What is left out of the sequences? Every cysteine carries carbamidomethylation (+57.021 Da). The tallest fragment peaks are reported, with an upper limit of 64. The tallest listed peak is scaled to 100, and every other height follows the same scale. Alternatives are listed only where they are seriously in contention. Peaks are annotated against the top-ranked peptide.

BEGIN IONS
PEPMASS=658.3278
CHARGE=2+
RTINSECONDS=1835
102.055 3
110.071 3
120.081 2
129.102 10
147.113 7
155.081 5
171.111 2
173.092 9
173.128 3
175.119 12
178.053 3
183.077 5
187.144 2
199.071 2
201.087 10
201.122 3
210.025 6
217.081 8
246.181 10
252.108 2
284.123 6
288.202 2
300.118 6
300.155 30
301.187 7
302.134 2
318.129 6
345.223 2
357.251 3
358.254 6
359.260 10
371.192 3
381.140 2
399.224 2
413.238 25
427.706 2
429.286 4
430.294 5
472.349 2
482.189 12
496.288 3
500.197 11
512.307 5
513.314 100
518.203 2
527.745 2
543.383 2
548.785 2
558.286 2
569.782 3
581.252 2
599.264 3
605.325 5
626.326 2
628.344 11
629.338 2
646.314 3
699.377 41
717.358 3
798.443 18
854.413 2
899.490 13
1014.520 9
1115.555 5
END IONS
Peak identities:
y1 +R	175.119
y2 +I	288.202
y4 +PQ	513.314
y5 +D	628.344
y6 +A	699.377
y7 +V	798.443
y8 +T	899.490
y9 +D	1014.520
y10 2+ +T	558.286
b2 +EA	201.087
b3 +T	302.134
b5 +DT	518.203
y4-NH3	496.288
b2-H2O	183.077
b3-H2O	284.123
b5-H2O	500.197
b6-H2O	599.264
a1	102.055
a2	173.092
int VA	171.111
int TV-CO	173.128
int TD-H2O	199.071
int TV	201.122
int TD	217.081
int TDT-H2O	300.118
int TDT	318.129
Rank 1: EATDTVADPQIR (secure)
Error: -0.4 ppm; Matched intensity: 59%; Backbone bonds with an ion: 9 of 11; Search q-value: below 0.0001; Source protein: Carbon monoxide dehydrogenase medium subunit (RAM_09500, A0A9R0NTP0); Protein's organism: Amycolatopsis mediterranei; Observed mass: 1314.641 Da; Residues the ladder does not order: E1-A2, P9-Q10

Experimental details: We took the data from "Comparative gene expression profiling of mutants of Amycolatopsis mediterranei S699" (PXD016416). The sample analysed here came from Amycolatopsis mediterranei S699. Experimental condition: material: cells. Proteins were proteolysed with trypsin. The peptides were measured on Q Exactive.